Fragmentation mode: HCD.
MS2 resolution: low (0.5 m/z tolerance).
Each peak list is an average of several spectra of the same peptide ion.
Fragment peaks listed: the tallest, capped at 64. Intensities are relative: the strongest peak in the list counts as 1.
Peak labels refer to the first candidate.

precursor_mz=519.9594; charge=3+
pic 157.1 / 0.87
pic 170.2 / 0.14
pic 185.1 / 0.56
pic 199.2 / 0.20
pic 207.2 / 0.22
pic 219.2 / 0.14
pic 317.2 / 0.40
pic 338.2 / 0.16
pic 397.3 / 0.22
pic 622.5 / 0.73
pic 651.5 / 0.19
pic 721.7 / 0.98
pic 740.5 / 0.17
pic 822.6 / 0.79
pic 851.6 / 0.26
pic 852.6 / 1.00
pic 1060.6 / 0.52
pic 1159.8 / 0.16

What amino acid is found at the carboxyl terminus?
K, that is, lysine.

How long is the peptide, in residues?
Residue count: 15.

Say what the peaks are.
317.2 y3 +LGK; 622.5 y6 +FSA; 721.7 y7 +V; 822.6 y8 +T; 1060.6 y10 +TH; 1159.8 y11 +V; 185.1 b2 +PS; 157.1 a2

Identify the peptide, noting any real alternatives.
PSTLVTHTVFSALGK
Probability: 99%

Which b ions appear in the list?
b2.

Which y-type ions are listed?
y3, y6, y7, y8, y10 and y11.

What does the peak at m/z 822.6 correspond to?
m/z 822.6: y8, the last 8 residues (TVFSALGK), charge 1+.